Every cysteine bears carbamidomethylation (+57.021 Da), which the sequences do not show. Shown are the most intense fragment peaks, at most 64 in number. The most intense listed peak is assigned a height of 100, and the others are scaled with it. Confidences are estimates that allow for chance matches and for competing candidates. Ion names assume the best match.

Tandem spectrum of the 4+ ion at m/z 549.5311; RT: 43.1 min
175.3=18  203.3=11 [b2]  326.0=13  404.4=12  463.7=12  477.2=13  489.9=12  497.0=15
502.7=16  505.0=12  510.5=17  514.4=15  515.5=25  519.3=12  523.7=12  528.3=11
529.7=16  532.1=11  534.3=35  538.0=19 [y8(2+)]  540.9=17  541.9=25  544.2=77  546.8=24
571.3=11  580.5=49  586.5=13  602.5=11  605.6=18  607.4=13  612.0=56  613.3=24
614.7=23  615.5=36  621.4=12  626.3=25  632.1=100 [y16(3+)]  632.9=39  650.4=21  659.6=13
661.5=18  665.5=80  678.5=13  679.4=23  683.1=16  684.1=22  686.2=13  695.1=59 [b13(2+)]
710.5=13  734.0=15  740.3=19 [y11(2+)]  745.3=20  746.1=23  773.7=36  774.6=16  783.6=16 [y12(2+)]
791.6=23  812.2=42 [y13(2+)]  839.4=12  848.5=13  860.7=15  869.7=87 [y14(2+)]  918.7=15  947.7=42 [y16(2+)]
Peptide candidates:
1. TTVGVDGSLYKMHPQYSRR (0.99)
Mods: none | Calculated mass: 2194.0953 Da | Mass error: -0.0 ppm | Share of listed intensity explained: 25% | Backbone bonds with an ion: 8 of 18 | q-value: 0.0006 | From protein: hexokinase (LOC110086784, A0A6J0UWE8) | Precursor neutral mass: 2194.095 Da | Order taken from the database: G4-V5, L9-K11, M12-H13, P14-R19

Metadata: The sample was sourced from Pogona vitticeps. Enzyme used for proteolysis: trypsin. Mass spectrometer used: Orbitrap Fusion Lumos. MS2 resolution: low (0.5 m/z tolerance).